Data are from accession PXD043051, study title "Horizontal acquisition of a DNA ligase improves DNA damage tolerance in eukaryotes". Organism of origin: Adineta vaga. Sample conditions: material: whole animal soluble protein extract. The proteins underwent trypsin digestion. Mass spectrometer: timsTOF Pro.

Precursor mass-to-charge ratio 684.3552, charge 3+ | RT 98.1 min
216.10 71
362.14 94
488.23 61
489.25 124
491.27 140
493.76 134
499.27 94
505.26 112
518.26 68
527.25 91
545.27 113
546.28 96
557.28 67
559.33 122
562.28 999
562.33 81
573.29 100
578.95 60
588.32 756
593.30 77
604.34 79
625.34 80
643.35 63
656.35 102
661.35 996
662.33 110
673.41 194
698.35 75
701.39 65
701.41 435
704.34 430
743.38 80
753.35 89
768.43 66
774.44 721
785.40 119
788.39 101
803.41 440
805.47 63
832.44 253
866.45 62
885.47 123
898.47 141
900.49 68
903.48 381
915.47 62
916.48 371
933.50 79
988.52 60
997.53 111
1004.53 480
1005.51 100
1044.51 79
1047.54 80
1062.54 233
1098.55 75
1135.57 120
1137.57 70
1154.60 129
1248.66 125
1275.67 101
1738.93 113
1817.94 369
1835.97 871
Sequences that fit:
1. SQPPFFVLMTELLGQTDK: 0.99
Mods: none
Chemical formula: C94H147N21O28S
Error: -0.4 ppm
Share of listed intensity explained: 62%
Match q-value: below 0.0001
Protein: Trehalase (BJG266_LOCUS8054, A0A814W7K3)
Observed mass: 2050.044 Da
Order taken from the database: S1-Q2, P4-F5, L13-K18
Annotation: y6 661.35, y7 774.44, y8 903.48, y9 1004.53, y10 1135.57, y11 1248.66, y15 1738.93, y16 1835.97, b2 216.10, b5 557.28, b6 704.34, b7 803.41, b8 916.48, b9 1047.54, y6-H2O 643.35, y8-H2O 885.47, y9-H2O^2+ 493.76, y16-H2O 1817.94, b7-H2O 785.40, b8-H2O 898.47, internal MTE 362.14, internal PPFF 489.25, internal PFFV 491.27, internal PPFFV 588.32, internal PPFFVL 701.41